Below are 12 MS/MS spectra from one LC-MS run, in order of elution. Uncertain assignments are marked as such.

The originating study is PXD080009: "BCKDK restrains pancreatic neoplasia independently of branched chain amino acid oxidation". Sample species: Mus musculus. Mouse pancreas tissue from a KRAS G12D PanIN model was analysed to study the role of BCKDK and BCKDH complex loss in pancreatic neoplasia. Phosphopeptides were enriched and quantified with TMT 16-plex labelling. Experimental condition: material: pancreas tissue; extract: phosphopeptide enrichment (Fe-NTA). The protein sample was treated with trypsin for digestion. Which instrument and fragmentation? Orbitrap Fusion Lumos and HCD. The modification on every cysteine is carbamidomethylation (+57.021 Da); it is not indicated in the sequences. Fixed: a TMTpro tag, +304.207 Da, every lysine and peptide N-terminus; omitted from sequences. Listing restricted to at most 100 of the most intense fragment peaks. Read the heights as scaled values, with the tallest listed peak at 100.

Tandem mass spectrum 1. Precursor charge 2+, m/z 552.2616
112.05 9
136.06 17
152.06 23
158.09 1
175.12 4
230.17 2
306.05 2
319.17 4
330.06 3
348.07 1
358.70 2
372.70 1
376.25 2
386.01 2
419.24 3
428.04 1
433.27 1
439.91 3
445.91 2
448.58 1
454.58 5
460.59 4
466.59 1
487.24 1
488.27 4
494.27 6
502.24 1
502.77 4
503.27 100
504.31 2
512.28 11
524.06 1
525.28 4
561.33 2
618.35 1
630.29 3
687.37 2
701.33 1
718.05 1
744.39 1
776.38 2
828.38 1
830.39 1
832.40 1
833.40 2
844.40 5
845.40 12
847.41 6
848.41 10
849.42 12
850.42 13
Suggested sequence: AGAGGS[Phospho]GSR - fairly confident, 95%
Modifications: phosphorylation on S6
Calculated mass: 1102.5093 Da
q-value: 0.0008
Protein: Keratin, type I cytoskeletal 18 (Krt18, P05784)
Observed mass: 1102.509 Da
Marked peaks:
y1-17 158.09
y1 175.12
y3 319.17
b1 376.25
b2 433.27
y6-98 502.24
parent-98^2 503.27
b3 504.31
b4 561.33
b5 618.35
y8-98 630.29
b6-98 687.37
b7-98 744.39

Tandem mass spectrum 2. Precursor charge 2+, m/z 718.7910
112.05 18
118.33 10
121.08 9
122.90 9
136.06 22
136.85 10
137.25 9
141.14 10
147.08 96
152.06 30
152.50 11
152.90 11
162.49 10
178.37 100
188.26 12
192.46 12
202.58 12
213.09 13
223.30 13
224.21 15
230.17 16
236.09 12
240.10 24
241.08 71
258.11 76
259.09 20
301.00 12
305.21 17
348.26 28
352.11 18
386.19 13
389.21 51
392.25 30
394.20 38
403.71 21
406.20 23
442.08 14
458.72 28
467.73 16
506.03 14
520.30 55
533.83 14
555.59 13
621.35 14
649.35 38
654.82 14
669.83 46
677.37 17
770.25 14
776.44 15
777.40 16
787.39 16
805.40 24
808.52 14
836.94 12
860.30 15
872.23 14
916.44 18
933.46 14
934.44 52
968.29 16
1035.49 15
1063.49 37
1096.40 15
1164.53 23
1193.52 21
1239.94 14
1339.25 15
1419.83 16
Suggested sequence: SQESS[Phospho]EEEQ - leaning, 75%; alternatively SQES[Phospho]SEEEQ - doubtful, 25%
Too few site-determining ions to place the modification firmly.
Observed mass: 1435.567 Da
Marked peaks (best match):
y1 147.08
y2-18 258.11
y2-17 259.09
intact tag 305.21
b1 392.25
b2 520.30
a3 621.35
b3 649.35
b5-98 805.40
b6-98 934.44
b7-98 1063.49

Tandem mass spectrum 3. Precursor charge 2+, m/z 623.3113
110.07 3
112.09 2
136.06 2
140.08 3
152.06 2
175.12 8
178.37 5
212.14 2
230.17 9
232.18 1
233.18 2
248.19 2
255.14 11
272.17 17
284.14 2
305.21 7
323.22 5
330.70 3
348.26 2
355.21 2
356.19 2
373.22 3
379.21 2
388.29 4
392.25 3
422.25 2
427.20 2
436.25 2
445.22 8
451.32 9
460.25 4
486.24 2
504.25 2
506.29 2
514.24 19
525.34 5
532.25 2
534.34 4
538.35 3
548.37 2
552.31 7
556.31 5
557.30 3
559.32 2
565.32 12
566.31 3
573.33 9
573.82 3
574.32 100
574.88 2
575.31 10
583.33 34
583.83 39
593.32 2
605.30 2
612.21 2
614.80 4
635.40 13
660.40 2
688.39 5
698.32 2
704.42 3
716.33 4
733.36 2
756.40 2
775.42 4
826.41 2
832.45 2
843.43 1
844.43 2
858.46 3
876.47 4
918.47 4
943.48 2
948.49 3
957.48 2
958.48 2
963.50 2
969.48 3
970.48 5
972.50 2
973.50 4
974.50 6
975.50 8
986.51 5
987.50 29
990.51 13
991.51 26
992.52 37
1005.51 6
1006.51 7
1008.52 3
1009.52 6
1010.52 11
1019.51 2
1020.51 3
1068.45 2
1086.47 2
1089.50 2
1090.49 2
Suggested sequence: SNS[Phospho]LSTPR - confident, 98%
Modifications: phosphorylation on S3
Calculated mass: 1244.6087 Da
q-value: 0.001
Protein: Centrosomal protein of 170 kDa protein B (Cep170b, Q80U49)
Observed mass: 1244.608 Da
Marked peaks:
Imm-R-17 112.09
y1 175.12
y2-17 255.14
y2 272.17
intact tag 305.21
y3-18 355.21
y3-17 356.19
y3 373.22
b1 392.25
y4 460.25
b2 506.29
y5-17 556.31
y5 573.33
parent-98^2 574.32
b3-98 575.31
parent-17^2 614.80
b4-98 688.39
y7-98 756.40
b5-98 775.42
b6-98 876.47

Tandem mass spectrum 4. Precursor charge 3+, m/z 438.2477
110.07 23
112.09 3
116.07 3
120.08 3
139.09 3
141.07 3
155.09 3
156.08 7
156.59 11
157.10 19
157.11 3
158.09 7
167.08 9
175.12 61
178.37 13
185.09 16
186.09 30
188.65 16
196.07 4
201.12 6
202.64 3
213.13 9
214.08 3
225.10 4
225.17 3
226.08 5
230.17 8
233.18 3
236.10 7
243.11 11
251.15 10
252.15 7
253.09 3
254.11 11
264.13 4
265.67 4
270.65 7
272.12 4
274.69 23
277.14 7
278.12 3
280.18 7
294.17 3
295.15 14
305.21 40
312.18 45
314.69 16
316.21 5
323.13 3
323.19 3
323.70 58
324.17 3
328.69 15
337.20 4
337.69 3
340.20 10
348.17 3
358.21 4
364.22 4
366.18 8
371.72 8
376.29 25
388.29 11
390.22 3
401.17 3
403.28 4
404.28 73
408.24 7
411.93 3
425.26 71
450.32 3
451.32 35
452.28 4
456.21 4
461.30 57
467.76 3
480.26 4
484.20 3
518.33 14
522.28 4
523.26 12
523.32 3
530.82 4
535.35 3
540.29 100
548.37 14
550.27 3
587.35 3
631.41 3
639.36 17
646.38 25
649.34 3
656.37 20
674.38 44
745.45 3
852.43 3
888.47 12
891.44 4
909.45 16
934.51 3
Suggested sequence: VGGS[Dehydrated]SVDLHR - tentative, 55%; alternatively VGGSS[Dehydrated]VDLHR - doubtful, 35%
Too few site-determining ions to place the modification firmly.
Observed mass: 1311.721 Da
Marked peaks (best match):
Imm-H 110.07
Imm-R-17 112.09
y2^2 156.59
y1-18 157.11
y1-17 158.09
y1 175.12
int(GS[Dehydrated]S-18) 196.07
y3^2 213.13
int(GS[Dehydrated]S) 214.08
int(LH) 251.15
y4^2 270.65
y2-18 294.17
y2-17 295.15
intact tag 305.21
y2 312.18
int(DLH) 366.18
a1 376.29
b1 404.28
y3-17 408.24
y3 425.26
b2 461.30
b3 518.33
y4-18 522.28
y4-17 523.26
y4 540.29
b4 587.35
y5 639.36
a5 646.38
b5-18 656.37
b5 674.38
y8 852.43
b7 888.47
y9-18 891.44
y9 909.45

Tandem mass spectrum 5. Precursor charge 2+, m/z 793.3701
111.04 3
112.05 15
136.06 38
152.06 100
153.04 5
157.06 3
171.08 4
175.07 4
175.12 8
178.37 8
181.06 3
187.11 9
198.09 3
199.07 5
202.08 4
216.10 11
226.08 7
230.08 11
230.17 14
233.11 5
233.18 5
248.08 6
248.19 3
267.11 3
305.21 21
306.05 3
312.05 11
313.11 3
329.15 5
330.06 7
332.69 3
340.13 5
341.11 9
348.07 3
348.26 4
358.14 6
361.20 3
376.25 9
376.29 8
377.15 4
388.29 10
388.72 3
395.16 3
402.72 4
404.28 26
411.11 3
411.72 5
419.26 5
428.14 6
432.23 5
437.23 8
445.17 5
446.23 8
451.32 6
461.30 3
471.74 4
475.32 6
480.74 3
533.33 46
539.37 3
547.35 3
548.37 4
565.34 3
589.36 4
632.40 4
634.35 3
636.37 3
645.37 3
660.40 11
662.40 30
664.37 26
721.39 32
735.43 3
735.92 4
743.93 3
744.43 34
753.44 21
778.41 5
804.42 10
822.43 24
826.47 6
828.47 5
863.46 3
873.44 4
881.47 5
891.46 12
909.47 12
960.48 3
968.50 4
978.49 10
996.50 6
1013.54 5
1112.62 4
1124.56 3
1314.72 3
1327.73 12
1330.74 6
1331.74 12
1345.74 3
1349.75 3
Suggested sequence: VEMGTSSQNDVD - confident, 99%
Modifications: only the fixed ones
Calculated mass: 1584.7262 Da
Protein: Translocon-associated protein subunit alpha (Ssr1, Q9CY50)
Observed mass: 1584.726 Da
Marked peaks:
y2 233.11
intact tag 305.21
int(NDV) 329.15
int(QND) 358.14
a1 376.29
int(MGTS) 377.15
b1 404.28
int(SQND) 445.17
b2 533.33
a3 636.37
b3 664.37
b4 721.39
b5-18 804.42
b5 822.43
a6 881.47
b6-18 891.46
b6 909.47
a7 968.50
b7-18 978.49
b7 996.50
b8 1124.56

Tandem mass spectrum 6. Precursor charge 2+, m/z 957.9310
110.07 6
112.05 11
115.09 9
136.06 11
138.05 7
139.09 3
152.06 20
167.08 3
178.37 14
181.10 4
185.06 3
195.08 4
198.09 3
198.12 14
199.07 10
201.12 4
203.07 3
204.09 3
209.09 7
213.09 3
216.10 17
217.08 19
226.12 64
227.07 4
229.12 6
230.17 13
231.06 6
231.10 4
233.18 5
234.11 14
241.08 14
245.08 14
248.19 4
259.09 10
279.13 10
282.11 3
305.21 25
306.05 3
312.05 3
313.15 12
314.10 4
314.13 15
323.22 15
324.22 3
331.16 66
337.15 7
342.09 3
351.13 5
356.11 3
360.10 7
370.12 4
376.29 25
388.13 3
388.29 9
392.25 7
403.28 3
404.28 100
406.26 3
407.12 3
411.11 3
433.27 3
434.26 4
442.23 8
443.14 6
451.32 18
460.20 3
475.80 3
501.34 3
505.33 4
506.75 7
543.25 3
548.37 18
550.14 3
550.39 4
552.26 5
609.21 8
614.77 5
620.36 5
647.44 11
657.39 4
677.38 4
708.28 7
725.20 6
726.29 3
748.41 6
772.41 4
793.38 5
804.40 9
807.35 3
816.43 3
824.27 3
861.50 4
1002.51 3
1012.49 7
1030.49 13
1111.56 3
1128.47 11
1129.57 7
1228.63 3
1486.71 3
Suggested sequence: VPSS[Phospho]DEEVVEEPQS - tentative, 60%; alternatively VPS[Phospho]SDEEVVEEPQS - doubtful, 35%
Too few site-determining ions to place the modification firmly.
Protein: 182 kDa tankyrase-1-binding protein (Tnks1bp1, P58871)
Observed mass: 1913.847 Da
Marked peaks (best match):
y2-18 216.10
y2-17 217.08
y2 234.11
intact tag 305.21
y3-18 313.15
y3-17 314.13
y3 331.16
a1 376.29
b1 404.28
y4 460.20
b2 501.34
b4-98 657.39
int(PSS[Phospho]DEE) 725.20
b5-98 772.41
b7-98 1030.49
b7 1128.47
b8-98 1129.57
b9-98 1228.63
b11-98 1486.71

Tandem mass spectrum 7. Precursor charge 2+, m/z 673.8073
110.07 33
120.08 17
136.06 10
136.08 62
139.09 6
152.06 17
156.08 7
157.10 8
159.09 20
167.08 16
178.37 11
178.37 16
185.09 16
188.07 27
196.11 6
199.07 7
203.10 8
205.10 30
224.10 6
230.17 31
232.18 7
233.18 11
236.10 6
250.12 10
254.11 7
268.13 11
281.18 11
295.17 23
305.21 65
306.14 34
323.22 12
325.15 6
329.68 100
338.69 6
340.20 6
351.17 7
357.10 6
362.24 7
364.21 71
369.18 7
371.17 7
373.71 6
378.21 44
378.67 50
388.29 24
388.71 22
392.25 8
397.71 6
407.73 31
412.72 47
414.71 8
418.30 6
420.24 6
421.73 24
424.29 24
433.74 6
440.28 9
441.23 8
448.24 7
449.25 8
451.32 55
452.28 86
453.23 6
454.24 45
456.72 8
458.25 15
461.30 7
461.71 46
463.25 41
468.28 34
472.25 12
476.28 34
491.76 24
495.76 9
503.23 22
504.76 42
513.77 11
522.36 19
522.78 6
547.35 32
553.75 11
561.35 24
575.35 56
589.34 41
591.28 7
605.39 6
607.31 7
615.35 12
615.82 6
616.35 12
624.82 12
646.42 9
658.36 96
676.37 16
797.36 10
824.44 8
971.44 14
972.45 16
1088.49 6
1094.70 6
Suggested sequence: FHS[Phospho]PSTTW - confident, 99%
Modifications: phosphorylation on S3
Calculated mass: 1345.6029 Da
Protein: MKIAA3013 protein (Scaf11, Q6ZPE9)
Observed mass: 1345.600 Da
Marked peaks:
Imm-H 110.07
Imm-F 120.08
Imm-W 159.09
y1 205.10
intact tag 305.21
y2 306.14
b4-98^2 378.21
b5-98^2 421.73
a1 424.29
b1 452.28
b5-18^2 461.71
b6-98^2 472.25
b7-98^2 522.78
a2 561.35
b2 589.34
y5 591.28
parent-98^2 624.82
b3-98 658.36
y7-98 797.36

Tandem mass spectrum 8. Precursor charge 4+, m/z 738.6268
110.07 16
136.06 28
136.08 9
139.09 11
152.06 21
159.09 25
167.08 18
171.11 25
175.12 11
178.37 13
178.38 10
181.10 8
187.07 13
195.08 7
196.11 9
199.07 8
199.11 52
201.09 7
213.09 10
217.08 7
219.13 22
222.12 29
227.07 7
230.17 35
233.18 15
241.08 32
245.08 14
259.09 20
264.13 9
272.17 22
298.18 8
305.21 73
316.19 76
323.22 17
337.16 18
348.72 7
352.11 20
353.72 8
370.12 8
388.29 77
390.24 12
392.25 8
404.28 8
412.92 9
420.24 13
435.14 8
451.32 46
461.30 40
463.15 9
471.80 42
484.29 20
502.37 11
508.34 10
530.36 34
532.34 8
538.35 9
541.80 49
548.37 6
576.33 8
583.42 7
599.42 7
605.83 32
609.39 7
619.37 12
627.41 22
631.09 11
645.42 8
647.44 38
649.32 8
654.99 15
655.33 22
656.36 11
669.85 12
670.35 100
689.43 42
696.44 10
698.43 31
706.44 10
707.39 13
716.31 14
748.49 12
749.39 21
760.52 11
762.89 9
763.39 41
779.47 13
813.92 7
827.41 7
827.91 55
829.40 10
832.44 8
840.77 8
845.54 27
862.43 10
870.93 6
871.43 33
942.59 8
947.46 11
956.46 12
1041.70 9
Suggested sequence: DKDDQEWES[Phospho]TSPPKPTV - fairly confident, 90%; alternatively DKDDQEWESTS[Phospho]PPKPTV - doubtful, 10%
Too few site-determining ions to place the modification firmly.
Modifications: phosphorylation on S9
Calculated mass: 2950.4783 Da
Protein: Death-associated protein 1 (Dap, Q91XC8)
Observed mass: 2950.478 Da
Marked peaks (best match):
Imm-W 159.09
y2 219.13
y3-18 298.18
intact tag 305.21
y3 316.19
a1 392.25
b1 420.24
y6^2 471.80
b3^2 484.29
b4^2 541.80
b5^2 605.83
int(PPK) 627.41
b6^2 670.35
y4 748.49
b7^2 763.39
b8^2 827.91
y5 845.54
b9-98^2 862.43
y12^2 871.43
y6 942.59
b11-98^2 956.46

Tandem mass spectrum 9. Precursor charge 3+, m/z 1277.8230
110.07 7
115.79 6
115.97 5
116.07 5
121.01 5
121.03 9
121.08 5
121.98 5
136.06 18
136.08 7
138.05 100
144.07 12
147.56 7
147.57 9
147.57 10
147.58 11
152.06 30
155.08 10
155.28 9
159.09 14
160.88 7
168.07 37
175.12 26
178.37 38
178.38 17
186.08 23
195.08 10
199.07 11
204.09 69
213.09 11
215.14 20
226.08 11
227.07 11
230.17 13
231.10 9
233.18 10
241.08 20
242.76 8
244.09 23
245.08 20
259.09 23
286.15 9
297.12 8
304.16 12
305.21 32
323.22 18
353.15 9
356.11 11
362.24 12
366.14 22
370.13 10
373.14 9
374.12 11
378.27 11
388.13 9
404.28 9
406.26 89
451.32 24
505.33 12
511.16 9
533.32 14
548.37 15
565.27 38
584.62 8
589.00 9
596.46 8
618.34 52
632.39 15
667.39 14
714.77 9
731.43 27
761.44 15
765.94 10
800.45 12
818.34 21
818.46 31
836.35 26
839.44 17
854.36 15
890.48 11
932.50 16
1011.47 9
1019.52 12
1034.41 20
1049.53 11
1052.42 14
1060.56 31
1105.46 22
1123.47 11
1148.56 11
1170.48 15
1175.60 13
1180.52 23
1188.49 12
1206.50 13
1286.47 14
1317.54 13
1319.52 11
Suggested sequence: TPDLSNQNS[Phospho]SDQANEEWET[Phospho]AS[Phospho]ESSDFNER - doubtful, 25%; alternatively TPDLSNQNS[Phospho]S[Phospho]DQANEEWETAS[Phospho]ESSDFNER - doubtful, 20%; alternatively TPDLSNQNSS[Phospho]DQANEEWET[Phospho]AS[Phospho]ESSDFNER - doubtful, 15%; alternatively TPDLSNQNS[Phospho]S[Phospho]DQANEEWETASES[Phospho]SDFNER - doubtful, 10%
Too few site-determining ions to place the modification firmly.
Observed mass: 3830.447 Da
Marked peaks (best match):
Imm-W 159.09
y1 175.12
y2-18 286.15
y2 304.16
intact tag 305.21
int(NEE) 373.14
a1 378.27
b1 406.26
y4 565.27
b3 618.34
b4 731.43
b5-18 800.45
b5 818.46
y7-18 836.35
y7 854.36
b6 932.50
y9-98 1052.42
b7 1060.56
y10-98 1123.47

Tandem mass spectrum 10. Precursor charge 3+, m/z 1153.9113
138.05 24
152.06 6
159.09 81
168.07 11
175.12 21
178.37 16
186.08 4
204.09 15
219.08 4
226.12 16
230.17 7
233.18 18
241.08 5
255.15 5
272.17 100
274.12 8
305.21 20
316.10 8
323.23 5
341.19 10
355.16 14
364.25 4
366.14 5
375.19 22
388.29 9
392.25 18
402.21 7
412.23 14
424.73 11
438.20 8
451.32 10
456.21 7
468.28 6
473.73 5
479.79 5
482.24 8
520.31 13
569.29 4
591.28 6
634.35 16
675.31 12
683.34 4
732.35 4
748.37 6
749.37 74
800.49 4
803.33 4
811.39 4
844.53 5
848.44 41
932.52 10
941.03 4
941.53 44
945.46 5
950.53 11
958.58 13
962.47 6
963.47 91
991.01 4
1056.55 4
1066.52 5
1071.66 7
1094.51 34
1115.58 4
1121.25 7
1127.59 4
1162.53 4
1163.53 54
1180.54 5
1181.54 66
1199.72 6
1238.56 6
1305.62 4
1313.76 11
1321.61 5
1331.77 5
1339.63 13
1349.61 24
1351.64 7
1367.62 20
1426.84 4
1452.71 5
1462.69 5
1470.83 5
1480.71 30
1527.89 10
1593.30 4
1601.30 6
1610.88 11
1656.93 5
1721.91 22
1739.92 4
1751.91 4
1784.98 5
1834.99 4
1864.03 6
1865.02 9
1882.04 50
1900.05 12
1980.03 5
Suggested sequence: SQNDVDMSWIPQETLNQINKAS[Phospho]PR - confident, 99%
Modifications: phosphorylation on S22
Calculated mass: 3458.7151 Da
Protein: Translocon-associated protein subunit alpha (Ssr1, Q9CY50)
Observed mass: 3458.712 Da
Marked peaks:
Imm-W 159.09
y1 175.12
int(MS) 219.08
int(PQ) 226.12
y2-17 255.15
y2 272.17
int(SW) 274.12
intact tag 305.21
y3-98 341.19
int(PQE) 355.16
a1 364.25
b1 392.25
y4-98 412.23
int(PQET) 456.21
y6-98^2 479.79
b2 520.31
int(PQETL) 569.29
b3 634.35
int(PQETLN) 683.34
b4-17 732.35
b4 749.37
y5-98 844.53
b5 848.44
y14-98^2 941.53
b6-18 945.46
y6-98 958.58
b6 963.47
y6 1056.55
a7 1066.52
y7-98 1071.66
b7 1094.51
parent-98^3 1121.25
b8-18 1163.53
b8 1181.54
y8-98 1199.72
y9-98 1313.76
a9 1339.63
b9-18 1349.61
b9 1367.62
y10-98 1426.84
a10 1452.71
b10-18 1462.69
b10 1480.71
y11-98 1527.89
y12-98 1656.93
y13-98 1784.98
y14-98 1882.04
y14 1980.03

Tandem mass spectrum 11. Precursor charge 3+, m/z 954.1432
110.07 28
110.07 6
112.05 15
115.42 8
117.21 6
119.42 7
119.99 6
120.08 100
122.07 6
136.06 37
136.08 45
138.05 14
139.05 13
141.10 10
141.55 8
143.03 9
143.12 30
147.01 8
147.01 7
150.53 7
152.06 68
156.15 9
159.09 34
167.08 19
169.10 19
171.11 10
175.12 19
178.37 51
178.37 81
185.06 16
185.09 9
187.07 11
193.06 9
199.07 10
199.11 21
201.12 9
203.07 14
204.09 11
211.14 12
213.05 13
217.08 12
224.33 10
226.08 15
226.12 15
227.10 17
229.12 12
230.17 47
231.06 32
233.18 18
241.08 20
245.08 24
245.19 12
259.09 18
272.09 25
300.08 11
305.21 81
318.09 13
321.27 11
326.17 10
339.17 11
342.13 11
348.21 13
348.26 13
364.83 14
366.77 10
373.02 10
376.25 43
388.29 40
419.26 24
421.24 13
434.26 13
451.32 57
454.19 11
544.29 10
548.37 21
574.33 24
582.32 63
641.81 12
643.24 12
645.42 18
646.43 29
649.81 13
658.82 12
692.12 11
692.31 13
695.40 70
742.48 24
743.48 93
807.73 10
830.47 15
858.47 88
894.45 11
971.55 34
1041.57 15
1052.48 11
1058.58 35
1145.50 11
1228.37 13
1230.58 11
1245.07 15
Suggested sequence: NYLYLSPSGNTSPPGS[Phospho]PTQNVGLL - doubtful, 35%; alternatively NYLYLSPSGNTS[Phospho]PPGSPTQNVGLL - doubtful, 20%; alternatively NYLYLSPS[Phospho]GNTSPPGSPTQNVGLL - doubtful, 10%; alternatively NYLYLSPSGNTSPPGSPT[Phospho]QNVGLL - doubtful, 10%
Too few site-determining ions to place the modification firmly.
Observed mass: 2859.408 Da
Marked peaks (best match):
Imm-Y 136.08
y2 245.19
intact tag 305.21
b1 419.26
b2 582.32
b3 695.40
a4 830.47
b4 858.47
b5 971.55
b6 1058.58

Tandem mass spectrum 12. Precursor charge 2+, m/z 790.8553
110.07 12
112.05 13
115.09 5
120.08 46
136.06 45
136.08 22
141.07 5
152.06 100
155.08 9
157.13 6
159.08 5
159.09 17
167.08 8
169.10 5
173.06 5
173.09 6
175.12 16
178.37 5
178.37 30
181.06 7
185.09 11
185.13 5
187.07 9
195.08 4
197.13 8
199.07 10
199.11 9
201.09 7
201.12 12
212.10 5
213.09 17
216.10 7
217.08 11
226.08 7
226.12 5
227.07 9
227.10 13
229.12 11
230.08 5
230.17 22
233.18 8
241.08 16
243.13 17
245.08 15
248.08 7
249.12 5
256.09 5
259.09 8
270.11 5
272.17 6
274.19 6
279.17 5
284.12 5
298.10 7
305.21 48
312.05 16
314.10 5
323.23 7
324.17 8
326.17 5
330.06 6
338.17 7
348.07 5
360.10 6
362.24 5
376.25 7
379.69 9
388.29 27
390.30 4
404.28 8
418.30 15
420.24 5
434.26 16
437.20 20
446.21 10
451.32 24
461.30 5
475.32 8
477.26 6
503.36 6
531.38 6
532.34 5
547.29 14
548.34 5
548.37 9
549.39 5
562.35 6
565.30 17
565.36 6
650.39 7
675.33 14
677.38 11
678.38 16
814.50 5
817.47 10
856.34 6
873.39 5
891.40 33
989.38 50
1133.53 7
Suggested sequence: GDS[Phospho]ETDLEALF - leaning, 65%
Observed mass: 1579.696 Da
Marked peaks:
Imm-F 120.08
y2 279.17
intact tag 305.21
b1 362.24
b2 477.26
b4-98 675.33
b5-18 856.34
b6-98 891.40
b6 989.38
b8-98 1133.53